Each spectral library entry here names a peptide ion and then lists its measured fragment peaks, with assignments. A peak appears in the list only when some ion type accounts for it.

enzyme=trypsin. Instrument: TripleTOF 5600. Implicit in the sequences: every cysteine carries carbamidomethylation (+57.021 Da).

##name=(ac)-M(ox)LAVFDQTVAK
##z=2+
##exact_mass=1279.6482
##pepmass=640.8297
[120.082, 13] "Imm-F"
[185.130, 34] "internal LA"
[190.056, 73] "b1"
[303.141, 79] "b2"
[374.183, 67] "b3"
[473.251, 26] "b4"
[661.341, 20] "y6"
[808.426, 84] "y7"
[907.479, 100] "y8"
[978.529, 54] "y9"
[1091.602, 60] "y10"
END
Probability: 99%